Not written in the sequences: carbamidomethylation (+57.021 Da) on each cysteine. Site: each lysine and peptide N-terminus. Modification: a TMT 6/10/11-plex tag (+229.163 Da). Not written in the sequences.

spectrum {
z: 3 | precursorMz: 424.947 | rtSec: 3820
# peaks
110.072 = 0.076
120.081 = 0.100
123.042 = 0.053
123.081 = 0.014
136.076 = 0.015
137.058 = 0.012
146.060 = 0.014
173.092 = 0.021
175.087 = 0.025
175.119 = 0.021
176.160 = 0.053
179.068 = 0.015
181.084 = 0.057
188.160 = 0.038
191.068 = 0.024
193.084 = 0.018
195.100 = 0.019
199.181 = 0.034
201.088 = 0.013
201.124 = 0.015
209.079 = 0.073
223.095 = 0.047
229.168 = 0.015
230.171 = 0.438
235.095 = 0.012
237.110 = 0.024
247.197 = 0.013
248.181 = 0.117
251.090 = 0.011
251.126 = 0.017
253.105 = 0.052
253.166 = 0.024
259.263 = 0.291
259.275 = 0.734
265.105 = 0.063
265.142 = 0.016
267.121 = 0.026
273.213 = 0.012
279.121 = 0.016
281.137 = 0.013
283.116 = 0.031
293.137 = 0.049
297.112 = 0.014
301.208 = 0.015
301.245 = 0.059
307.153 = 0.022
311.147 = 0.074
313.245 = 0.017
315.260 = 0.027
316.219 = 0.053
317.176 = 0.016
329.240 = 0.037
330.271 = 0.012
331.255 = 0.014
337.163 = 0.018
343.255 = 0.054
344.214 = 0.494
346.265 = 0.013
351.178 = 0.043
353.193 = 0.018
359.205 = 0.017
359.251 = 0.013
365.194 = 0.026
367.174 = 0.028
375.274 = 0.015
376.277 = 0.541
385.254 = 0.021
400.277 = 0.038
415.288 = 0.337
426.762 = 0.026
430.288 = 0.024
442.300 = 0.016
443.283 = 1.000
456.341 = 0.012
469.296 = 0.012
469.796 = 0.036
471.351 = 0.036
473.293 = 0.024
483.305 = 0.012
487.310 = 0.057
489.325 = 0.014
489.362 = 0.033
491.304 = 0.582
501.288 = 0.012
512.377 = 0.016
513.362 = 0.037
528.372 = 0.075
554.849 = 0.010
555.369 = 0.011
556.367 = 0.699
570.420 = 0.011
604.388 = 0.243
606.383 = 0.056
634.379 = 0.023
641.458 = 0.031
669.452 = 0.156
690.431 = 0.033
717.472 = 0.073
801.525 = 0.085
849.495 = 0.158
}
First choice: NVLLIDK, 98%
Chemical formula: C53[13C]8H107N11[15N]2O15
Calculated mass: 1271.8219 Da
Bonds covered: 6 of 6
Taxon: Bacillus subtilis
Neutral mass: 1271.819 Da
Residues the ladder does not order: none
Peak assignments: 376.277 -> y(1) +K, 491.304 -> y(2) +D, 604.388 -> y(3) +I, 717.472 -> y(4) +L, 344.214 -> b(1) +N, 443.283 -> b(2) +V, 556.367 -> b(3) +L, 669.452 -> b(4) +L, 359.251 -> y(1)-NH3, 473.293 -> y(2)-H2O, 316.219 -> a(1), 415.288 -> a(2), 528.372 -> a(3), 641.458 -> a(4), 230.171 -> tag ion

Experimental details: The sample was taken from Bacillus subtilis PY79. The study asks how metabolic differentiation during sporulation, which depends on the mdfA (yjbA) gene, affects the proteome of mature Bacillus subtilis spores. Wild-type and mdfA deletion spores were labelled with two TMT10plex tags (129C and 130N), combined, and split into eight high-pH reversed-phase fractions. Conditions of this sample: strain: PY79; material: mature spores; extract: high pH reversed-phase peptide fraction; fraction: 6. Digest: trypsin. Measurements were performed with Orbitrap Fusion as the instrument.